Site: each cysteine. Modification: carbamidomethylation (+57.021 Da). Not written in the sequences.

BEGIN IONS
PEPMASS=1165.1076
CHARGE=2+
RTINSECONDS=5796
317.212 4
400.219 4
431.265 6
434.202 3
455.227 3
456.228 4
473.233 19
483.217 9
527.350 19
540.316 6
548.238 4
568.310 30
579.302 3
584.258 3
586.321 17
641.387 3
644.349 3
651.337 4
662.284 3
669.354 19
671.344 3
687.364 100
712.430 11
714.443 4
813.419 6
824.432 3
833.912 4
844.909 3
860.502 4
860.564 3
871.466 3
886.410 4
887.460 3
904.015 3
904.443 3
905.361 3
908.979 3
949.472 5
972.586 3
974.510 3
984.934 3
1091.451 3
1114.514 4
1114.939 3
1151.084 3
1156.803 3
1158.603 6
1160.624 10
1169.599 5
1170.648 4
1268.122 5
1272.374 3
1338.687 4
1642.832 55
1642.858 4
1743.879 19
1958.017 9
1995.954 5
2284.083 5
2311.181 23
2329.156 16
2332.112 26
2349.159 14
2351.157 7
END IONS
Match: (pyro)-QFLTLTPAGEQSVDFANPLAVK, 90%
Modified residues: cyclisation to pyroglutamate on the N-terminus
Precursor error: +0.2 ppm
Intensity explained: 60%
Bonds covered: 10 of 21
Protein: Ribosomal RNA large subunit methyltransferase F (rlmF, Q8X7W6)
Protein's organism: Escherichia coli
Order taken from the database: Q1-L3, P7-Q11, S12-V13, D14-F15, P18-L19, A20-K22
Ion assignments: 687.364 is b6; 1642.832 is y16; 568.310 is b5-H2O; 669.354 is b6-H2O; 473.233 is b4; 527.350 is y5; 1743.879 is y17; 586.321 is b5; 712.430 is y7; 1160.624 is y11; 1958.017 is y19; 483.217 is internal PAGEQ; 813.419 is y16-NH3 2+; 1995.954 is b19-NH3; 1169.599 is b11; 317.212 is y3; 455.227 is b4-H2O; 641.387 is y6; 974.510 is y9

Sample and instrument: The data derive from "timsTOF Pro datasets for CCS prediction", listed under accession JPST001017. The sample was taken from Escherichia coli. Sample conditions: run type: fraction series; extract: tryptic digest, SCX StageTip fractionation; fraction: SCX fraction 1. Cleaved with trypsin. For these measurements the instrument was timsTOF Pro.